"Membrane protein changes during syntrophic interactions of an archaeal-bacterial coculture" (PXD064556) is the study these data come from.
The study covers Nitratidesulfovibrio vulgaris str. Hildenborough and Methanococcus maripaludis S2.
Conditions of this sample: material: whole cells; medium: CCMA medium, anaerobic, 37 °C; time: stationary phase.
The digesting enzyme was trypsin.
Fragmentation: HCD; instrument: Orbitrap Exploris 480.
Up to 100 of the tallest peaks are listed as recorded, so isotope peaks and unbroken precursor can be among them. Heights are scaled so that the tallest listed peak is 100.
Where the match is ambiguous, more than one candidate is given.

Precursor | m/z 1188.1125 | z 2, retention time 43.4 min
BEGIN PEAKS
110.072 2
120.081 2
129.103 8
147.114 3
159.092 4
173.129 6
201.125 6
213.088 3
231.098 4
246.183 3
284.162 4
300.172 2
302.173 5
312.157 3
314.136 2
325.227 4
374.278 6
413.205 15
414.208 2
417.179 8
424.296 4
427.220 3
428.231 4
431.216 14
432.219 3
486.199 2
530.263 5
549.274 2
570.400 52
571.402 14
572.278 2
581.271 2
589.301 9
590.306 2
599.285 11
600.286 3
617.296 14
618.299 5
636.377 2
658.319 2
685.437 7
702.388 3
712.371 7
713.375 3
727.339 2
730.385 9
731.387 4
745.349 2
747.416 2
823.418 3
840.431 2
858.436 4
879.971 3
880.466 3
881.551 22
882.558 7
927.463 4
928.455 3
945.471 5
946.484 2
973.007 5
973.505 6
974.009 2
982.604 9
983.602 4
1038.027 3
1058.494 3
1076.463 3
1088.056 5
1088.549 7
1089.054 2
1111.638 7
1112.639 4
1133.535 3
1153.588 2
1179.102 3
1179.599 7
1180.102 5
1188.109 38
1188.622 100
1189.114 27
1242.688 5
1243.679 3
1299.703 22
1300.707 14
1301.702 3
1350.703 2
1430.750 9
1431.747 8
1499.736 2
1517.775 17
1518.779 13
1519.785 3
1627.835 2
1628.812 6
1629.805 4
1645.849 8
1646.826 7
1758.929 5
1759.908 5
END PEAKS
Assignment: SITEWLQSMGMETPVDPVKVK - 0.99
Molecular formula: C105H171N25O33S2 | Error: +8.1 ppm | Explained intensity: 92% | Backbone bonds with an ion: 17 of 20 | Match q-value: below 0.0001 | Source protein: Rubredoxin-oxygen oxidoreductase (roO, Q726B7) | Position in protein: 354-374 | Measured neutral mass: 2374.210 Da | Order not fixed by the main ion series: S1-I2, P14-V15, P17-V18
Peak annotations: [(129.103, "y1-H2O"), (147.114, "y1"), (159.092, "immonium W"), (173.129, "a2"), (201.125, "b2"), (213.088, "int. DP"), (231.098, "int. TE"), (246.183, "y2"), (284.162, "b3-H2O"), (300.172, "int. WL"), (302.173, "b3"), (312.157, "int. PVD"), (325.227, "int. PVK"), (374.278, "y3"), (413.205, "b4-H2O"), (414.208, "b4-H2O isotope"), (417.179, "int. TEW"), (424.296, "int. PVKV"), (427.220, "int. ETPV"), (428.231, "int. WLQ"), (431.216, "b4"), (432.219, "b4 isotope"), (530.263, "int. ITEW"), (570.400, "y5"), (571.402, "y5 isotope"), (589.301, "a5"), (590.306, "a5 isotope"), (599.285, "b5-H2O"), (600.286, "b5-H2O isotope"), (617.296, "b5"), (618.299, "b5 isotope"), (636.377, "int. PVDPVK"), (685.437, "y6"), (702.388, "a6"), (712.371, "b6-H2O"), (713.375, "b6-H2O isotope"), (730.385, "b6"), (731.387, "b6 isotope"), (823.418, "y15 2+"), (840.431, "b7-H2O"), (858.436, "b7"), (879.971, "y16 2+"), (880.466, "y16 2+ isotope"), (881.551, "y8"), (882.558, "y8 isotope"), (927.463, "b8-H2O"), (945.471, "b8"), (973.007, "y17 2+"), (973.505, "y17 2+ isotope"), (974.009, "y17 2+ 2nd isotope"), (982.604, "y9"), (983.602, "y9 isotope"), (1058.494, "b9-H2O"), (1088.056, "y19 2+"), (1088.549, "y19 2+ isotope"), (1089.054, "y19 2+ 2nd isotope"), (1111.638, "y10"), (1112.639, "y10 isotope"), (1133.535, "b10"), (1179.102, "parent-H2O 2+"), (1179.599, "parent-NH3 2+"), (1180.102, "parent-NH3 2+ isotope"), (1188.109, "parent 2+"), (1188.622, "parent 2+ isotope"), (1189.114, "parent 2+ 2nd isotope"), (1242.688, "y11"), (1299.703, "y12"), (1300.707, "y12 isotope"), (1301.702, "y12 2nd isotope"), (1430.750, "y13"), (1431.747, "y13 isotope"), (1517.775, "y14"), (1518.779, "y14 isotope"), (1519.785, "y14 2nd isotope"), (1627.835, "y15-H2O"), (1628.812, "y15-NH3"), (1629.805, "y15-NH3 isotope"), (1645.849, "y15"), (1758.929, "y16")]